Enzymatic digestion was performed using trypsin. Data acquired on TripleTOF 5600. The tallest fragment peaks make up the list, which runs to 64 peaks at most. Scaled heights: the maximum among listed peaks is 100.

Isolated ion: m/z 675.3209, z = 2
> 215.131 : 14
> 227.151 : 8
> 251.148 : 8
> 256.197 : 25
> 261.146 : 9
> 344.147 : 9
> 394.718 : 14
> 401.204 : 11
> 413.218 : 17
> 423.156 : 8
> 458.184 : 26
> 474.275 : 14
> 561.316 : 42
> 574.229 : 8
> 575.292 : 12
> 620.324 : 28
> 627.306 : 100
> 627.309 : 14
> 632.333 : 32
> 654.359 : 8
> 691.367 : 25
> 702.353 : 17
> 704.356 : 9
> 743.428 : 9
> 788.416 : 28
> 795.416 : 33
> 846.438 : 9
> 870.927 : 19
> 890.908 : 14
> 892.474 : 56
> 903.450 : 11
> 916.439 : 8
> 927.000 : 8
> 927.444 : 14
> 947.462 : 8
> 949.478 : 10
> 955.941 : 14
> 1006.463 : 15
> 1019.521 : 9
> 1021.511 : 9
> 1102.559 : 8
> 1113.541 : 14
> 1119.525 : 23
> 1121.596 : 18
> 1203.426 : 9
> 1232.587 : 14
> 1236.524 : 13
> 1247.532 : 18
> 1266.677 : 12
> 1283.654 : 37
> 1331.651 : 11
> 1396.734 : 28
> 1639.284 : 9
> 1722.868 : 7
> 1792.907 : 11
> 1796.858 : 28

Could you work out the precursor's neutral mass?
It is 1348.627 Da, since (m/z − 1.00728) × 2 gives that value.

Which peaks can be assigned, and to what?
474.275 y3, 561.316 y4, 632.333 y5, 795.416 y6, 892.474 y7, 1236.524 y10, 344.147 b3, 458.184 b4

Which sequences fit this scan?
1. LDDNPYASWIR, probability 99%

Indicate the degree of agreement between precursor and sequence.
Theory gives m/z 675.3279; the error is then -10.3 ppm.